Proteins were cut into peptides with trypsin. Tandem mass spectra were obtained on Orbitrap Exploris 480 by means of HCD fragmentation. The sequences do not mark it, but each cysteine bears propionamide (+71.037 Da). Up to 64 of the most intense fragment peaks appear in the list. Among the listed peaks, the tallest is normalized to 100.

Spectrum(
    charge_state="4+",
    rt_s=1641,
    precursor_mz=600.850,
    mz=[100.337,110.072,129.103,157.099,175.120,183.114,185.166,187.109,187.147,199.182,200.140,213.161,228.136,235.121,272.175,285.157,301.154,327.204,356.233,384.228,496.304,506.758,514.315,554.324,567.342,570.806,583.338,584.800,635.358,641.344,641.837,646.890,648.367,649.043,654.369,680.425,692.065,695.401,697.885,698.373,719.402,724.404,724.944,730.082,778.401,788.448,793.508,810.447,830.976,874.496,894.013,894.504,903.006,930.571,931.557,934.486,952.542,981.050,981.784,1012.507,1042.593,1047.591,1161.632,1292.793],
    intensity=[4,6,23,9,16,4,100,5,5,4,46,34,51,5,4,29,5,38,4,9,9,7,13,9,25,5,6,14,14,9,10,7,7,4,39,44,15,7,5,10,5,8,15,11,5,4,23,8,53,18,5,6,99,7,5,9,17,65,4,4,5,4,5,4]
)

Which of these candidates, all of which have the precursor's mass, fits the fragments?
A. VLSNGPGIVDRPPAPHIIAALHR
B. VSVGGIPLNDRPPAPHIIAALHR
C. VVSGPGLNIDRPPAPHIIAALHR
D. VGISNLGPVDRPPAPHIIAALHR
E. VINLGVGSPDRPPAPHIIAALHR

Candidate E: VINLGVGSPDRPPAPHIIAALHR.

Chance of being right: 0.99
Labelled peaks:
- 110.07: imm. H
- 129.10: internal GV-CO
- 157.10: internal GV
- 175.12: y1+
- 185.17: a2+
- 200.14: internal IN-CO
- 213.16: b2+
- 228.14: internal IN
- 235.12: internal PH
- 285.16: internal NLG
- 301.15: internal GVGS
- 327.20: b3+
- 384.23: internal NLGV
- 496.30: y4+
- 514.32: y9++
- 554.32: y15+++
- 567.34: y5+
- 583.34: y16+++
- 635.36: y18+++
- 646.89: y12++
- 654.37: y19+++
- 680.43: y6+
- 692.07: y20+++
- 724.94: y13++
- 730.08: y21+++
- 793.51: y7+
- 830.98: y15++
- 874.50: y16++
- 894.01: y17-H2O++
- 894.50: y17-NH3++
- 903.01: y17++
- 930.57: y8+
- 952.54: y18++
- 981.05: y19++